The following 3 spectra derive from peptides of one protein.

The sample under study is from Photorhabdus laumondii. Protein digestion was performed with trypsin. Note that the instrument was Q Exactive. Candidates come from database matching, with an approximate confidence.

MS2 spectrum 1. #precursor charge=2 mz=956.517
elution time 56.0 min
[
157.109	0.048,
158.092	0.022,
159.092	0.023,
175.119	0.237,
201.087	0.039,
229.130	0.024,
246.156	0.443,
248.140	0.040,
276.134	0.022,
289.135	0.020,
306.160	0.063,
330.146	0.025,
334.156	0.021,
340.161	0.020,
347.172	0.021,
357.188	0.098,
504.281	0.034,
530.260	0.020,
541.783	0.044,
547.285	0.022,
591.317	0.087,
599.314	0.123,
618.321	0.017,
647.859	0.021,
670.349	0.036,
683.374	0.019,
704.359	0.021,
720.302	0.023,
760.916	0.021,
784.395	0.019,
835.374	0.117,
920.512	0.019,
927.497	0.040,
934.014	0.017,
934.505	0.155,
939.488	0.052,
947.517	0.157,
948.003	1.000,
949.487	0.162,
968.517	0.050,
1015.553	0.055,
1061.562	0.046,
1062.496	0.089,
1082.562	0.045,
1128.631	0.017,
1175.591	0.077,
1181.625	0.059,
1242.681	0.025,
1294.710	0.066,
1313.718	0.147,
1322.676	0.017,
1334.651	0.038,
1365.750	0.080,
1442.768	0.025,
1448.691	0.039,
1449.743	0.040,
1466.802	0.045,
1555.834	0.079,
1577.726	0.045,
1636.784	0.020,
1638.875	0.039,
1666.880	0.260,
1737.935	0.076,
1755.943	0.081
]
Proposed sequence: RAELEANLANVLATAEAR
Reliability: 99%
Fragment matches:
| m/z | ion |
|---|---|
| 157.109 | y1-H2O |
| 158.092 | y1-NH3 |
| 175.119 | y1 |
| 201.087 | internal-AE |
| 229.130 | y2-NH3 |
| 246.156 | y2 |
| 340.161 | b3-NH3 |
| 357.188 | b3 |
| 530.260 | y5-NH3 |
| 541.783 | b10^2 |
| 547.285 | y5 |
| 591.317 | b11^2 |
| 599.314 | b5 |
| 618.321 | y6 |
| 647.859 | b12^2 |
| 670.349 | b6 |
| 683.374 | b13^2 |
| 784.395 | b7 |
| 927.497 | y9-NH3 |
| 947.517 | precursor-H2O^2 |
| 948.003 | precursor-NH3^2 |
| 968.517 | b9 |
| 1015.553 | y10 |
| 1082.562 | b10 |
| 1128.631 | y11 |
| 1181.625 | b11 |
| 1242.681 | y12 |
| 1294.710 | b12 |
| 1313.718 | y13 |
| 1365.750 | b13 |
| 1442.768 | y14 |
| 1466.802 | b14 |
| 1555.834 | y15 |
| 1638.875 | a16 |
| 1666.880 | b16 |

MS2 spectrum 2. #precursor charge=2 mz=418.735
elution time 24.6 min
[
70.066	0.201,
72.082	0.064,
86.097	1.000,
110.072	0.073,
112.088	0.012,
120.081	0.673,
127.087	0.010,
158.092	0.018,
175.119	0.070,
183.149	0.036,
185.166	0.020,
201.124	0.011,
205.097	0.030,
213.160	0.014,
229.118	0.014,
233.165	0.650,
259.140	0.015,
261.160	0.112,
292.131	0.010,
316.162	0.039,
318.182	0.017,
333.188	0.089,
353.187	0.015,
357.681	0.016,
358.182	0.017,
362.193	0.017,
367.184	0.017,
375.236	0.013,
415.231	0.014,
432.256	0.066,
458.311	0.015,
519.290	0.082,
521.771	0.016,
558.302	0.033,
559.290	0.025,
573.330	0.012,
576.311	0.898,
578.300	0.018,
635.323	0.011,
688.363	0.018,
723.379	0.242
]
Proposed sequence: LFGSVGTR
Reliability: 99%
Fragment matches:
| m/z | ion |
|---|---|
| 72.082 | V immonium |
| 86.097 | L/I immonium |
| 112.088 | R-NH3 immonium |
| 120.081 | F immonium |
| 158.092 | y1-NH3 |
| 175.119 | y1 |
| 205.097 | internal-FG |
| 233.165 | a2 |
| 259.140 | y2-NH3 |
| 261.160 | b2 |
| 292.131 | internal-FGS |
| 316.162 | y3-NH3 |
| 318.182 | b3 |
| 333.188 | y3 |
| 353.187 | y7-H2O^2 |
| 362.193 | y7^2 |
| 415.231 | y4-NH3 |
| 432.256 | y4 |
| 519.290 | y5 |
| 558.302 | y6-H2O |
| 559.290 | y6-NH3 |
| 576.311 | y6 |
| 723.379 | y7 |

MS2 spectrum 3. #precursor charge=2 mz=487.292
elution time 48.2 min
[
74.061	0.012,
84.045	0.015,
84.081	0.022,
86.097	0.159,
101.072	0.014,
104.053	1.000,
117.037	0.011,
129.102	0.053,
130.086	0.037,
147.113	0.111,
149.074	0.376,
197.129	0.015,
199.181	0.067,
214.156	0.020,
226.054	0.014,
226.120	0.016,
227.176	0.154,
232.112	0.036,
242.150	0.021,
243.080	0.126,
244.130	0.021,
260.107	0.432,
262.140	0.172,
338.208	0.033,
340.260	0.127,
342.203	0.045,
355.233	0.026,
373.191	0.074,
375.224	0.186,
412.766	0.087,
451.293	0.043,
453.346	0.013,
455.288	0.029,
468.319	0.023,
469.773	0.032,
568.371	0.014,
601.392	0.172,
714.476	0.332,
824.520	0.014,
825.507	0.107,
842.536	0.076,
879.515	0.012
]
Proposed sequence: MQIILLDK
Reliability: 99%
Fragment matches:
| m/z | ion |
|---|---|
| 84.045 | Q-NH3 immonium |
| 84.081 | K-NH3 immonium |
| 86.097 | L/I immonium |
| 101.072 | Q immonium |
| 104.053 | M immonium |
| 129.102 | y1-H2O |
| 130.086 | y1-NH3 |
| 147.113 | y1 |
| 199.181 | internal-II-CO |
| 214.156 | internal-QI-CO |
| 227.176 | internal-II |
| 232.112 | a2 |
| 242.150 | internal-QI |
| 243.080 | b2-NH3 |
| 244.130 | y2-H2O |
| 260.107 | b2 |
| 262.140 | y2 |
| 340.260 | internal-IIL |
| 342.203 | internal-LLD |
| 355.233 | internal-QII |
| 373.191 | b3 |
| 375.224 | y3 |
| 412.766 | y7-H2O^2 |
| 453.346 | internal-IILL |
| 455.288 | internal-ILLD |
| 468.319 | internal-QIIL |
| 601.392 | y5 |
| 714.476 | y6 |
| 824.520 | y7-H2O |
| 825.507 | y7-NH3 |
| 842.536 | y7 |

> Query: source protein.
Large ribosomal subunit protein bL9 (rplI, Q7MYU9).

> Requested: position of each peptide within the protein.
MQIILLDK (1-8), RAELEANLANVLATAEAR (51-68), LFGSVGTR (90-97).

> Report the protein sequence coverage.
Coverage by residue: 34 of 150 (23%).